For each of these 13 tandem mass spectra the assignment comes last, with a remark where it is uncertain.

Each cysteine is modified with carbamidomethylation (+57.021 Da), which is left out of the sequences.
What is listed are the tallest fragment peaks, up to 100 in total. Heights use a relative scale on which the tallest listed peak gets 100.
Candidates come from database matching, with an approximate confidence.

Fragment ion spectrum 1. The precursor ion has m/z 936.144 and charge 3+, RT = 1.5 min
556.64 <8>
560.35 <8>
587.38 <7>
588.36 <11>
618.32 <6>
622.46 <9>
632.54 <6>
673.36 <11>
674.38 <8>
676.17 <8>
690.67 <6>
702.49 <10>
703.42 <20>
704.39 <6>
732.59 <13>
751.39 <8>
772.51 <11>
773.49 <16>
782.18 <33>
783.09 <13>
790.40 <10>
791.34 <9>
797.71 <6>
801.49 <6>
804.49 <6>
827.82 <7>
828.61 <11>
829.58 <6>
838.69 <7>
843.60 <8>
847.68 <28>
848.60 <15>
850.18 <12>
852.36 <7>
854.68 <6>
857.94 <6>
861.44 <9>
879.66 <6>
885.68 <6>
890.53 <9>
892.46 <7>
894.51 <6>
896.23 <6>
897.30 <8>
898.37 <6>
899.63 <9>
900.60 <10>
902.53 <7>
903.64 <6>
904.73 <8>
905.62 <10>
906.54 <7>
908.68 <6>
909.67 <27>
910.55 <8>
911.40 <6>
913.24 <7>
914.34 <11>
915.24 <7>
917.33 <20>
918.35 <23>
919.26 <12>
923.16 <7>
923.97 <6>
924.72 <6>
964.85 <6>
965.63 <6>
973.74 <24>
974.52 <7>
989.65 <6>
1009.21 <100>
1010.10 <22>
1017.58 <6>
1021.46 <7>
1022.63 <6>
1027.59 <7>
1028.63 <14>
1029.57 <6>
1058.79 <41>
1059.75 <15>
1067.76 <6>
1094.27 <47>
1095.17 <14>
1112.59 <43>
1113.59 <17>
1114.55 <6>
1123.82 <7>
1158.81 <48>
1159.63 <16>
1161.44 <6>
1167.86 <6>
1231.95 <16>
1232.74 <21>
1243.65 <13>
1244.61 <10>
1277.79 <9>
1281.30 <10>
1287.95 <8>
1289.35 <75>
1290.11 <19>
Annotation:
560.35,y5
673.36,y6
772.51,y7
1112.59,y11
1243.65,y12
622.46,y12++
890.53,y17++
1027.59,b9
782.18,b14++
1231.95,b23++
1009.21,b19-H2O++
1058.79,b20-H2O++
1158.81,b22-H2O++
1113.59,y11 isotope
1244.61,y12 isotope
Sequence: DDVRPLN(+0.98)TDPNILVMPADGVISQLGR, 75%; alternatively DDVRPLNTDPN(+0.98)ILVMPADGVISQLGR, 10%

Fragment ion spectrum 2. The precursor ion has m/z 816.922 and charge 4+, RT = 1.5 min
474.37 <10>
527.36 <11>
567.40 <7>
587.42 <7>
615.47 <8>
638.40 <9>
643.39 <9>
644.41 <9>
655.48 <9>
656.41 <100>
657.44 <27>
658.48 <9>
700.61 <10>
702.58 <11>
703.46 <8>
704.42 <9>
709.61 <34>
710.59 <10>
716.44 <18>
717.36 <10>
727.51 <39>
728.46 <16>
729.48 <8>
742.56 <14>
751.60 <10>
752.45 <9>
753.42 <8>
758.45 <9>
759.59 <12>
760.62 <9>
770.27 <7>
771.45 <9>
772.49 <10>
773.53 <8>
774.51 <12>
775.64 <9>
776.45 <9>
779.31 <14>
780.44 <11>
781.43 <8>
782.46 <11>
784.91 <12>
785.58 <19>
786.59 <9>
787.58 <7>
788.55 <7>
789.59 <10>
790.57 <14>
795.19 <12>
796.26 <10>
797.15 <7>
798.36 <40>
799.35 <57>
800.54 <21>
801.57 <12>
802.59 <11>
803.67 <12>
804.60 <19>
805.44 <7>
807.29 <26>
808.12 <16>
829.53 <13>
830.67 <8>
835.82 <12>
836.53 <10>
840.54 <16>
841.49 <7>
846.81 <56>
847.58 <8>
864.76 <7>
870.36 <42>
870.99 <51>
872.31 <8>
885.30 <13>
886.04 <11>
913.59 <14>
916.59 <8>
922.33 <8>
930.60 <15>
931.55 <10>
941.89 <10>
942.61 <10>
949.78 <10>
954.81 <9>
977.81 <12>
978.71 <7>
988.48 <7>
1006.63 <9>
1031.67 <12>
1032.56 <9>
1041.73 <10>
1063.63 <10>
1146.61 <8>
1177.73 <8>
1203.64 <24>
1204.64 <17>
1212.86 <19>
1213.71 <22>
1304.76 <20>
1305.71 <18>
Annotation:
656.41,y6
727.51,y7
840.54,y8
870.99,y26+++
527.36,b5
655.48,b7
1063.63,b22++
1177.73,b24++
567.40,b6-NH3
638.40,b7-NH3 or y6-H2O
657.44,y6 isotope
728.46,y7 isotope
841.49,y8 isotope
Sequence: VVNTLGAPIDGKGPVDN(+0.98)DGFSAVEAIAPGVIDR, 60%; alternatively VVNTLGAPIDGKGPVDNDGFSAVEAIAPGVIDR with an M+1 precursor, 10%

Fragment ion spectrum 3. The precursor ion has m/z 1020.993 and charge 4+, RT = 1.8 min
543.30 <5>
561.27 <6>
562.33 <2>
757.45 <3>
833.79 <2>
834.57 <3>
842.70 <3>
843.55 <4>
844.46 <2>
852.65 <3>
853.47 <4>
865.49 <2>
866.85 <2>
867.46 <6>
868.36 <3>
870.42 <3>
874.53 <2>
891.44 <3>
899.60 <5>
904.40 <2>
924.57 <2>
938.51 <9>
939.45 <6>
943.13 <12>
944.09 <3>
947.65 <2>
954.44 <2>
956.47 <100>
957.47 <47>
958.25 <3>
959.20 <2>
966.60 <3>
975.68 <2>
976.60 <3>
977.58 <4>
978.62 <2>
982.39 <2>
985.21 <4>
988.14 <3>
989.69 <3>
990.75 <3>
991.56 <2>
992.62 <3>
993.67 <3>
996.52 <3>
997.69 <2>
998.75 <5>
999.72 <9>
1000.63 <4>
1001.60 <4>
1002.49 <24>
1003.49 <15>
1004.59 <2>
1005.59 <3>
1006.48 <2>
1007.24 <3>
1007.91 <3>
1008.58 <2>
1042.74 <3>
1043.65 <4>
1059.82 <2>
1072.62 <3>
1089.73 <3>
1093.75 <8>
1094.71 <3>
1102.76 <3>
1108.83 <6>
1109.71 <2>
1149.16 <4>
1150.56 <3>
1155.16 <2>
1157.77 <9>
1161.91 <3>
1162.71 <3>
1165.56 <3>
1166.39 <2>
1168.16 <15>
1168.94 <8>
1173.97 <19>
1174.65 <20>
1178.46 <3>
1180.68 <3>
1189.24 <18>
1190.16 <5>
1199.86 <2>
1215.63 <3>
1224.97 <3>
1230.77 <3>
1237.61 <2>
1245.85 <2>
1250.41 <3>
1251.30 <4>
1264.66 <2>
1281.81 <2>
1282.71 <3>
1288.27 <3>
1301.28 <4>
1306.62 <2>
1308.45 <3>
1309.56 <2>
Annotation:
867.46,y7
943.13,y16++
999.72,y17++
1093.75,y19++
1157.77,y20++
1173.97,y30+++
561.27,b6
757.45,b8
904.40,b9
1150.56,b11
1264.66,b12
1168.16,y30-H2O+++
562.33,b6 isotope
868.36,y7 isotope
Sequence: AFATGLPVFM(+15.99)VNTNTWQTSLSLQSFNLEVPVDDHER with an M+1 precursor, 65%; alternatively AFATGLPVFM(+15.99)VNTN(+0.98)TWQTSLSLQSFNLEVPVDDHER, 10%

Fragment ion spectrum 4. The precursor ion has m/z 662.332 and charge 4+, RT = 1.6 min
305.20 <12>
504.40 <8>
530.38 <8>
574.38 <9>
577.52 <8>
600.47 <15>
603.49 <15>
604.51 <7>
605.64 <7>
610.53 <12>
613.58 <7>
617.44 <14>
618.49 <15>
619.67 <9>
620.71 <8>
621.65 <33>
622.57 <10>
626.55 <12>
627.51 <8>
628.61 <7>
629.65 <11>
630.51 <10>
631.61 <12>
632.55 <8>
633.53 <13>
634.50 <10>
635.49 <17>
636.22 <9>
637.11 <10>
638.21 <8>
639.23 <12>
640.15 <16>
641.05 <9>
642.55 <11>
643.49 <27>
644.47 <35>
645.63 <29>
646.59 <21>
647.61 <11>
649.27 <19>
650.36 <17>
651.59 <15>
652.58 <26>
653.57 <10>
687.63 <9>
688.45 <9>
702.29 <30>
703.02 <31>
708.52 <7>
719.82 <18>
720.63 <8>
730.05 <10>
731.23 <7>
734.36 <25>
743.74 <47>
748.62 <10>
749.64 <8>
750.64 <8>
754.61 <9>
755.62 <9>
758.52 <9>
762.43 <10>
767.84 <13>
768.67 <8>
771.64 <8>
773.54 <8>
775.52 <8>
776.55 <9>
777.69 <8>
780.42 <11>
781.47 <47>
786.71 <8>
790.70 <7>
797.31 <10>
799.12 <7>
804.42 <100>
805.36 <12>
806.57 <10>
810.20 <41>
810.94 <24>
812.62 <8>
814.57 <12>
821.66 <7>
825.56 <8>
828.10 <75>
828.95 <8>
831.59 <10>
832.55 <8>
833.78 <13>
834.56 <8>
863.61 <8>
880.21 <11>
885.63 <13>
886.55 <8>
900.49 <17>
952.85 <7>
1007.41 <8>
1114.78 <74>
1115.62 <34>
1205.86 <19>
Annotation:
305.20,y3
828.10,y23+++
610.53,b11++
702.29,b13++
1114.78,b20++
743.74,b20+++
781.47,b21+++
810.20,b22+++
Sequence: YYNPAIHAAAFALPQYLHDALSAQ with an M+1 precursor, 95%

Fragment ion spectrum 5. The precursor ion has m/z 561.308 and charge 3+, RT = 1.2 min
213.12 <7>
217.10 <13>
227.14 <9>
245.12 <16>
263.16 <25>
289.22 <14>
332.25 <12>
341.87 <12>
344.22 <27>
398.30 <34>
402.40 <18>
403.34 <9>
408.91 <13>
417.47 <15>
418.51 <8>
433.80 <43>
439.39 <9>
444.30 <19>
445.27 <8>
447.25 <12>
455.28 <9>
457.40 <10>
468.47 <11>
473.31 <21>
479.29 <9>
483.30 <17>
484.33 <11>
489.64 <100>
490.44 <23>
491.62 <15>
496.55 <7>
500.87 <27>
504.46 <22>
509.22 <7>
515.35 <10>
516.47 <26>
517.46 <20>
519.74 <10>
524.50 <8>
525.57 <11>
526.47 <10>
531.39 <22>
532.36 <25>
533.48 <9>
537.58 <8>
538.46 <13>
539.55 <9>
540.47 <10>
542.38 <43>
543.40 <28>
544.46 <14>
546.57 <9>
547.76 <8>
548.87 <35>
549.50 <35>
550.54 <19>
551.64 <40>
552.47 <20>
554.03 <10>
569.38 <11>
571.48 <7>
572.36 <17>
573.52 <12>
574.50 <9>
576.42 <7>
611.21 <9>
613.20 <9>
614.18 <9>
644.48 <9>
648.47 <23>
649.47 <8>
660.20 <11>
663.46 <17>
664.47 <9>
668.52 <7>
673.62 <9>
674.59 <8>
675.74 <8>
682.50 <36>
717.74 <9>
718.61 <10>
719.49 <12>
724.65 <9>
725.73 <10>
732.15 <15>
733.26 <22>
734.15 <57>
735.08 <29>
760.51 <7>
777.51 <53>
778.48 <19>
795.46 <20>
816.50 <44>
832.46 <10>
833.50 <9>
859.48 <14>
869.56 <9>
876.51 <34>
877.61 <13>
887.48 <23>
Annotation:
417.47,y3
531.39,y4
644.48,y5
816.50,y7
887.48,y8
444.30,y8++
500.87,y9++
569.38,b6
682.50,b7
795.46,b8
398.30,b8++
433.80,b9++
576.42,b12++
Sequence: AQGAQLILAN(+0.98)GLNLER, 95%

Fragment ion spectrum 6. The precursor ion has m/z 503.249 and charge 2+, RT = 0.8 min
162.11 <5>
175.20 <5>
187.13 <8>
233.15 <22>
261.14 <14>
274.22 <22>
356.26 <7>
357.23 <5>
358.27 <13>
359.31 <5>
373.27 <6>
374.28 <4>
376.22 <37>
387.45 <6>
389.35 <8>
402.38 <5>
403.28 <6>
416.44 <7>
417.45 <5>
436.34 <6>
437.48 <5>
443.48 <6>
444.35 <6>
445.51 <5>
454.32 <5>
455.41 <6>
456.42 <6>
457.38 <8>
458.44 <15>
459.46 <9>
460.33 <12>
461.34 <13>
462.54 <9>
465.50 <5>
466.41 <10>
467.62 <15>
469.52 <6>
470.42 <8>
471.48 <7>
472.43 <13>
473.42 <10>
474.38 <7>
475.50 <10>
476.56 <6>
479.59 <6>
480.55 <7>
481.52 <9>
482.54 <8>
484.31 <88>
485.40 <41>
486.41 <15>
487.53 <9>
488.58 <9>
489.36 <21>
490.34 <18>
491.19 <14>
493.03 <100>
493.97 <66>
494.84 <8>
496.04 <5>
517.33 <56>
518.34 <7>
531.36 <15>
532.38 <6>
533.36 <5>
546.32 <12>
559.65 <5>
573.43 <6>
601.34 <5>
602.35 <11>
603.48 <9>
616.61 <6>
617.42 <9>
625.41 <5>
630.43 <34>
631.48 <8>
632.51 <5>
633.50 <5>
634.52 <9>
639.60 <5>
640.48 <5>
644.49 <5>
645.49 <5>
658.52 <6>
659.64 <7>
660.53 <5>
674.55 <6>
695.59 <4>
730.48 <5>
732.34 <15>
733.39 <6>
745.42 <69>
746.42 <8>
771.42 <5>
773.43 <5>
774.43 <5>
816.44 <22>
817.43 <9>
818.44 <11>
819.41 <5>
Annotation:
175.20,y1
274.22,y2
389.35,y3
460.33,y4
517.33,y5
630.43,y6
745.42,y7
261.14,b2
376.22,b3
489.36,b4
546.32,b5
617.42,b6
732.34,b7
358.27,b3-H2O
233.15,a2
461.34,a4
631.48,y6 isotope
733.39,b7 isotope
746.42,y7 isotope
Sequence: (+26.02)-AYDLGADVR, 55%

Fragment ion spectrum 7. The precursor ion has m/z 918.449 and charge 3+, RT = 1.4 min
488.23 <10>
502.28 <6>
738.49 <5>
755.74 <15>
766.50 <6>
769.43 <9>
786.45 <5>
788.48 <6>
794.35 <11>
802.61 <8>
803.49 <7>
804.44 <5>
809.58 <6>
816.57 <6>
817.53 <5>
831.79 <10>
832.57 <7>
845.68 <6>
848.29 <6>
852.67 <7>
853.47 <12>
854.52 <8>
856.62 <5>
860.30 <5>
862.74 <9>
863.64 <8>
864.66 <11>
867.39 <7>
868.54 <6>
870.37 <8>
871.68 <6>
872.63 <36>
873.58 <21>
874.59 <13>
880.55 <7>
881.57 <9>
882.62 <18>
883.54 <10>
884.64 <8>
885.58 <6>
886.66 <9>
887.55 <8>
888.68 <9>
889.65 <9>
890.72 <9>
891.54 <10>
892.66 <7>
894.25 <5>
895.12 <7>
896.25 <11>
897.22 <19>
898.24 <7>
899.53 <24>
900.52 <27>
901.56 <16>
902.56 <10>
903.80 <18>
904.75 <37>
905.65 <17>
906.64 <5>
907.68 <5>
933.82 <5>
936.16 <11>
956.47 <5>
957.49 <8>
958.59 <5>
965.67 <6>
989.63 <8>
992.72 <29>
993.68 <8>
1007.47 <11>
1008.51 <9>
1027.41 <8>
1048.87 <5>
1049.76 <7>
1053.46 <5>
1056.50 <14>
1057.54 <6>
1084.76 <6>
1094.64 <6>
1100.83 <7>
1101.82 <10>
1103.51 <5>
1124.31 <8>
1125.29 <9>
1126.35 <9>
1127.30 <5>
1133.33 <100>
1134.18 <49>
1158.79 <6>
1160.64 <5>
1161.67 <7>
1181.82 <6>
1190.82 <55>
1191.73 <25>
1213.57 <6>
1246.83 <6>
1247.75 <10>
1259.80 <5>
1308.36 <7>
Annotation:
502.28,y4
1007.47,y9
862.74,y15++
936.16,y16++
992.72,y17++
1084.76,y19++
1133.33,y20++
1190.82,y21++
870.37,y23+++
488.23,b5
769.43,b8
882.62,b9
766.50,b14++
1126.35,b21++
794.35,y21+++ or y14++
831.79,b23+++ or y22+++
883.54,b9 isotope
1008.51,y9 isotope
Sequence: SGDIDPAIIFHLHDTLGM(+15.99)SVDQINK with an M+1 precursor, 40%; alternatively SGDIDPAIIFHLHDTLGM(+15.99)SVDQIN(+0.98)K, 20%; alternatively SGDIDPAIIFHLHDTLGM(+15.99)SVDQ(+0.98)INK, 15%

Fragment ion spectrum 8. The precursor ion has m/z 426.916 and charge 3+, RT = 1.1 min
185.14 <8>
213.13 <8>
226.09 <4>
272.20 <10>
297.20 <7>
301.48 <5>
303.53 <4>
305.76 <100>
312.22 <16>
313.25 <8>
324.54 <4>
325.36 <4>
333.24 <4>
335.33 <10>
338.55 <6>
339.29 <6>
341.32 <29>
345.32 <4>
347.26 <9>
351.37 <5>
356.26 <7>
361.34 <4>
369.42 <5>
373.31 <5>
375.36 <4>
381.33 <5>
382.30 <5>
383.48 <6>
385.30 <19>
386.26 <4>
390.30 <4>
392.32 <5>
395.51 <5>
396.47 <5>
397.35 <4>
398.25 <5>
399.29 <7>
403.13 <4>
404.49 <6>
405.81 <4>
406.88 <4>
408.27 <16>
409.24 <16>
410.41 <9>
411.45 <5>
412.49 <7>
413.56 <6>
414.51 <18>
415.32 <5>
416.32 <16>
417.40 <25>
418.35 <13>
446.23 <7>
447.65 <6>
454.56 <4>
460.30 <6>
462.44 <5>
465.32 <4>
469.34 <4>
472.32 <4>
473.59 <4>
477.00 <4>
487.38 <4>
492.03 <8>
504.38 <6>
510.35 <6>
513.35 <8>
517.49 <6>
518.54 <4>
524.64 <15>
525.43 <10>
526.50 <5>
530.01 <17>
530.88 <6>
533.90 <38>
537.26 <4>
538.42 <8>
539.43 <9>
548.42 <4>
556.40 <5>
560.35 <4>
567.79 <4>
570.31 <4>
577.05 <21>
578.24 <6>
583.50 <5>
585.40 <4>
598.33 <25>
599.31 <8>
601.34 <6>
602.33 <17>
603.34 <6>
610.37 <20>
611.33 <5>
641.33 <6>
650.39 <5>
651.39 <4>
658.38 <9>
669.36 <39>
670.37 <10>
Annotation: no assignments
Sequence: unknown

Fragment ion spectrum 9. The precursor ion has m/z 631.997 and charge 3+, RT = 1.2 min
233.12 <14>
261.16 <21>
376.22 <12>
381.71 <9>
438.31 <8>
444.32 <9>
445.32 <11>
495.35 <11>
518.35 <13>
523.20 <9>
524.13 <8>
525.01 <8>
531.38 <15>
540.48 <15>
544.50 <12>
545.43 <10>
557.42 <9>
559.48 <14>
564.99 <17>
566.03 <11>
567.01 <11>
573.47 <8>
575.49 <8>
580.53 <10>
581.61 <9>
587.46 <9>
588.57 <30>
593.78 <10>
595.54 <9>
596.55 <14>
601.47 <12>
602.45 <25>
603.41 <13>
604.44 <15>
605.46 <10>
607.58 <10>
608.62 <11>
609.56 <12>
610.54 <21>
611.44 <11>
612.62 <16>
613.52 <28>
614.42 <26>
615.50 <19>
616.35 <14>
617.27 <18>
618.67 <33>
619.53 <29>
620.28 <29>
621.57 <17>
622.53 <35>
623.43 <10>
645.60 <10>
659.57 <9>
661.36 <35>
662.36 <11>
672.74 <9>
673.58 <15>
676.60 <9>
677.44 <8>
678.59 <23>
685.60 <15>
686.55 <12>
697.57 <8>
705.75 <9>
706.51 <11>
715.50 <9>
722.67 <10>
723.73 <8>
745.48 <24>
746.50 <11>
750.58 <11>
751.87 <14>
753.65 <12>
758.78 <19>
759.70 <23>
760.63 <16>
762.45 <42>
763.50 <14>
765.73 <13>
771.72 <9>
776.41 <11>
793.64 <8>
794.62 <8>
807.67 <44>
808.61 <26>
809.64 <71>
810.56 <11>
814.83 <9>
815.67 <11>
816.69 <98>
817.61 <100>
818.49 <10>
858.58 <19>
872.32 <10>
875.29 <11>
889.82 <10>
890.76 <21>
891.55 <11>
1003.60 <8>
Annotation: no assignments
Sequence: no peptide assigned

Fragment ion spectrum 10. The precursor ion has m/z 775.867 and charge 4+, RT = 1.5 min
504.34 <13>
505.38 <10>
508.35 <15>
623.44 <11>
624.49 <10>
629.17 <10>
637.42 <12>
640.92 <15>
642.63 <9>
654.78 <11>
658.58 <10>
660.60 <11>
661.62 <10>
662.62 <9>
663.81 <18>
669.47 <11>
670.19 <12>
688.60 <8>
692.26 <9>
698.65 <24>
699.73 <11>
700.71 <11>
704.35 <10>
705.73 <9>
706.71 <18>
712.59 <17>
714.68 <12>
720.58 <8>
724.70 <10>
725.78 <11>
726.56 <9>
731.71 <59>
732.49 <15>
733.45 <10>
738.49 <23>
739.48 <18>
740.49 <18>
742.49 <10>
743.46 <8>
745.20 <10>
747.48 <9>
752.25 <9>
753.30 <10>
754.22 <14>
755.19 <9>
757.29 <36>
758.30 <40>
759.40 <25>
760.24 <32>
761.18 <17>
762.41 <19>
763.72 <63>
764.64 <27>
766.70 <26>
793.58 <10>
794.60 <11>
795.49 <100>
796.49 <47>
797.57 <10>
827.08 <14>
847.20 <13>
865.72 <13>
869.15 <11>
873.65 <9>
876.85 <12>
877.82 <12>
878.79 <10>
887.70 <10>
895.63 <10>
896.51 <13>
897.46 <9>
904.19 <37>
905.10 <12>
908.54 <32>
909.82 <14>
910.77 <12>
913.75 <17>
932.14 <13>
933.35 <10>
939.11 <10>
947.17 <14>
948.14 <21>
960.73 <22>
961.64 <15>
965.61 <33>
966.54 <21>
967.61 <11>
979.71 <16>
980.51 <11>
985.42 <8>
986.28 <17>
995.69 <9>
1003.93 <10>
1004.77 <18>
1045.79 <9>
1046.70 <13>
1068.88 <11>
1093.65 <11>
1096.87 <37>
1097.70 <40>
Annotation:
508.35,y4
623.44,y5
738.49,y6
795.49,y7
908.54,y8
965.61,y9
1093.65,y10
1004.77,b18++
1096.87,b20++
796.49,y7 isotope
966.54,y9 isotope
Sequence: FDHHSIVGDN(+0.98)WSPSLNLSQGLGDDFTLK, 55%; alternatively FDHHSIVGDNWSPSLNLSQGLGDDFTLK with an M+1 precursor, 10%; alternatively FDHHSIVGDNWSPSLN(+0.98)LSQGLGDDFTLK, 10%

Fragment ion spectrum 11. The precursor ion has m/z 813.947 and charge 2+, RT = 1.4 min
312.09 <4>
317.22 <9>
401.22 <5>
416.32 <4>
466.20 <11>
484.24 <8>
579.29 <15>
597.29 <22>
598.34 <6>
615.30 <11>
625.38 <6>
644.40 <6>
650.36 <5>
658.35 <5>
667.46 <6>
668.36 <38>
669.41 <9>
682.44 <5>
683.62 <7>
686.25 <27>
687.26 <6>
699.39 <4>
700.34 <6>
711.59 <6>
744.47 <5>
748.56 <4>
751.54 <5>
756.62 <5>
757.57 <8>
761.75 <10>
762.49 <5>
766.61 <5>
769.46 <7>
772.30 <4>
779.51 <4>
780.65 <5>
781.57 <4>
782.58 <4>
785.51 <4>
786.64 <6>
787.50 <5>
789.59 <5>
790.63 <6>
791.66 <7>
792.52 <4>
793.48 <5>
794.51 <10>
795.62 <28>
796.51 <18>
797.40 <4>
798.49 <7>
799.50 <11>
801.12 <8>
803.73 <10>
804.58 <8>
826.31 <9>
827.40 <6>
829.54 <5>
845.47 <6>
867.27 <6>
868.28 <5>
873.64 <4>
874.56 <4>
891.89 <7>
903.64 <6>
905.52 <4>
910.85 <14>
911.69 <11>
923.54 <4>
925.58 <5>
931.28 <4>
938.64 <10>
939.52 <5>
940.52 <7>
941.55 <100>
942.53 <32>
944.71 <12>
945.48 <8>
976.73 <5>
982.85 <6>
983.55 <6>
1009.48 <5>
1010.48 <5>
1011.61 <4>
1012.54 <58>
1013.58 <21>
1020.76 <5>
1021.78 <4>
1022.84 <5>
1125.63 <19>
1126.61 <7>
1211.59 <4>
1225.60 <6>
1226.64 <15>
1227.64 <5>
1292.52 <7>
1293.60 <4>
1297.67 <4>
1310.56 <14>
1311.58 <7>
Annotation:
317.22,y3
416.32,y4
644.40,y6
757.57,y7
941.55,y9
1012.54,y10
1125.63,y11
1226.64,y12
1297.67,y13
401.22,b4
615.30,b6
686.25,b7
983.55,b10
1211.59,b12
1310.56,b13
923.54,y9-H2O
312.09,b3-H2O
484.24,b5-H2O
597.29,b6-H2O
668.36,b7-H2O
658.35,a7
598.34,b6-H2O isotope
669.41,b7-H2O isotope
687.26,b7 isotope
942.53,y9 isotope
1013.58,y10 isotope
1126.61,y11 isotope
1227.64,y12 isotope
1311.58,b13 isotope
Sequence: E(+14.02)GEATLAPSLDLVGKI, 45%; alternatively EGE(+14.02)ATLAPSLDLVGKI, 45%

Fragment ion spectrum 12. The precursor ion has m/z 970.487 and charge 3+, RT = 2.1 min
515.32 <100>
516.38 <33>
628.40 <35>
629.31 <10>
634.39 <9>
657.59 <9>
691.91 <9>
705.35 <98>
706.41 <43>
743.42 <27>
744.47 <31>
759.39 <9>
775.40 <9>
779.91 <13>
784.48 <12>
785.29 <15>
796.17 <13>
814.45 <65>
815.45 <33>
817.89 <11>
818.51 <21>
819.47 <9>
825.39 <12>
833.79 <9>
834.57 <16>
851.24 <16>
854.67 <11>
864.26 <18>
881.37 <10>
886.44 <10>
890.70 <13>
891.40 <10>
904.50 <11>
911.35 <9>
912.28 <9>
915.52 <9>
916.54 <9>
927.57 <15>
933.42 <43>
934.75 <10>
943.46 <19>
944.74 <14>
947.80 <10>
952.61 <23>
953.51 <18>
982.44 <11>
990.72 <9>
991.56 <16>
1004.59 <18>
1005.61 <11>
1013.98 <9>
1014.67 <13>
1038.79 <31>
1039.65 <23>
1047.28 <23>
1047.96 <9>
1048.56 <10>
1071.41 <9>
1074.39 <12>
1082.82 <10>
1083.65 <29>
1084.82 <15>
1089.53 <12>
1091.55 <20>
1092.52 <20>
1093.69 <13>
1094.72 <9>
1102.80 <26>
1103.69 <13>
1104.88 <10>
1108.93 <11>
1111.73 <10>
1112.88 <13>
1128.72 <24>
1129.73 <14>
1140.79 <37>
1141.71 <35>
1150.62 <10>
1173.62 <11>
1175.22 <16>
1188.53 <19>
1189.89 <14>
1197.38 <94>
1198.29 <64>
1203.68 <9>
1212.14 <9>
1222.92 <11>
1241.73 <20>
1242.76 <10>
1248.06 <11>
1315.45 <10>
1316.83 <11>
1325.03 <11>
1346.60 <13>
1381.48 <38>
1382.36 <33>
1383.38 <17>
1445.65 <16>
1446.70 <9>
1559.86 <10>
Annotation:
515.32,y5
628.40,y6
743.42,y7
814.45,y8
927.57,y9
1014.67,y10
1128.72,y11
1241.73,y12
1013.98,y19++
785.29,b15++
891.40,b17++
1048.56,b20++
516.38,y5 isotope
629.31,y6 isotope
815.45,y8 isotope
1129.73,y11 isotope
1242.76,y12 isotope
Sequence: TGKPVT(+27.99)AEAENAADWVLNSLADLPSAIK, 30%; alternatively T(+27.99)GKPVTAEAENAADWVLNSLADLPSAIK, 30%; alternatively (+27.99)-TGKPVTAEAENAADWVLNSLADLPSAIK, 15%

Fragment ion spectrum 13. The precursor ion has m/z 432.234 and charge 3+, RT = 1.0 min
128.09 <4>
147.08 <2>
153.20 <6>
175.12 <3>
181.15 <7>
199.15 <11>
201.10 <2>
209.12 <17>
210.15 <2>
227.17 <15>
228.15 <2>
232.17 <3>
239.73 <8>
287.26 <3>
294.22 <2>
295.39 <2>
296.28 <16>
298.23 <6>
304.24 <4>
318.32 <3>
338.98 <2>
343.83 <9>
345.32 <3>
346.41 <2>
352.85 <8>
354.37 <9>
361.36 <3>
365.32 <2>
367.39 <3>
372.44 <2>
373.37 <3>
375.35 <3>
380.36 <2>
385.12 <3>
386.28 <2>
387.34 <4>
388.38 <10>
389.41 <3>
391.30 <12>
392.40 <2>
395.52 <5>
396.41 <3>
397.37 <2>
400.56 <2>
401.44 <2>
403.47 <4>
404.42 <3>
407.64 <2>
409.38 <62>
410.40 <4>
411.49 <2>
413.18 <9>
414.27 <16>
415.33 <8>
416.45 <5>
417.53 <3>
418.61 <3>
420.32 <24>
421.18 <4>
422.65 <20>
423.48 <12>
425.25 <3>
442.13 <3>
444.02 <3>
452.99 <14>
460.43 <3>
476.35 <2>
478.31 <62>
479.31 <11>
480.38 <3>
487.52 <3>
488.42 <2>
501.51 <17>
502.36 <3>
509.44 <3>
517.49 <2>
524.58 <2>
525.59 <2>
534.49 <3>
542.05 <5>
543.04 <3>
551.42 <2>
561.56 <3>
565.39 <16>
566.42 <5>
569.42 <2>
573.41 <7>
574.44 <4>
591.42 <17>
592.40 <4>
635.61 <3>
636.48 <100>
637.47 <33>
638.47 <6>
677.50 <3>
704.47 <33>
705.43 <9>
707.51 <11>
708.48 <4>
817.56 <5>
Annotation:
175.12,y1
304.24,y2
391.30,y3
478.31,y4
817.56,b7
409.38,b7++
452.99,b8++
296.28,y5++ or b5++
343.83,b6-H2O++ or y6-H2O++
352.85,y6++ or b6++
591.42,y5 or b5
704.47,y6 or b6
392.40,y3 isotope
479.31,y4 isotope
Sequence: KIDFSLISSER, 20%; alternatively (+42.01)-M(+15.99)RMNILLAFK, 5%

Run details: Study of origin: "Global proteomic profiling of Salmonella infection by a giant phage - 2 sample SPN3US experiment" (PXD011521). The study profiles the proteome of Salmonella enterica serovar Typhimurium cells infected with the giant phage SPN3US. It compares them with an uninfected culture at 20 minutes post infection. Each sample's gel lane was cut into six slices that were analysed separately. Proteolysis was carried out with trypsin. The peptides were measured on LTQ Orbitrap Velos. Expect fragment mass errors of up to 0.5 m/z.